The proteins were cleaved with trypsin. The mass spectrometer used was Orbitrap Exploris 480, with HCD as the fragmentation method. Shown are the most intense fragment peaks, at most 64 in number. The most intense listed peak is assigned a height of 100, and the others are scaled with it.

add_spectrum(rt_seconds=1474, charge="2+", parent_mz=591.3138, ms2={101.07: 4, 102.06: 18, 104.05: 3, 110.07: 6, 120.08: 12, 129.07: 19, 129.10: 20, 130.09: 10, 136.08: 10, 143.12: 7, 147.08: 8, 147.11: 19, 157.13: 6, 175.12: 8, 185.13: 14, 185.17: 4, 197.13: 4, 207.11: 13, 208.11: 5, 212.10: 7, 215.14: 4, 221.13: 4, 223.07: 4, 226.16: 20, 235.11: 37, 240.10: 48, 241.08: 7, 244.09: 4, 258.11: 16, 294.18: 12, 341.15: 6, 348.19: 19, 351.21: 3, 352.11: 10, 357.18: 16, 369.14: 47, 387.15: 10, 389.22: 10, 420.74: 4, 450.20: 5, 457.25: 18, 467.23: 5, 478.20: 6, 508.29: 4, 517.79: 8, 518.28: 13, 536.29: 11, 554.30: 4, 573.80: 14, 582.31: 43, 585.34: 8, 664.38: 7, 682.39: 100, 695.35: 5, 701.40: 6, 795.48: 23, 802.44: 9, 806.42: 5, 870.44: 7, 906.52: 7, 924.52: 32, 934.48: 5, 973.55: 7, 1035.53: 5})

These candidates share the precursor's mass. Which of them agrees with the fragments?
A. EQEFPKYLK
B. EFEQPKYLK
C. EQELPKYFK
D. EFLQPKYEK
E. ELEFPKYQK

Candidate C.

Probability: 99%
Ions assigned:
| m/z | ion |
|---|---|
| 101.07 | imm. Q |
| 102.06 | a1 |
| 120.08 | imm. F |
| 129.10 | y1-18 |
| 130.09 | y1-17 |
| 136.08 | imm. Y |
| 147.11 | y1 |
| 226.16 | int PK |
| 240.10 | b2-18 |
| 258.11 | b2 |
| 294.18 | y2 |
| 369.14 | b3-18 |
| 387.15 | b3 |
| 389.22 | int PKY |
| 457.25 | y3 |
| 517.79 | y8-18(2+) |
| 518.28 | y8-17(2+) |
| 536.29 | int PKYF |
| 582.31 | prec-18(2+) |
| 585.34 | y4 |
| 682.39 | y5 |
| 795.48 | y6 |
| 870.44 | b7-18 |
| 906.52 | y7-18 |
| 924.52 | y7 |
| 1035.53 | b8 |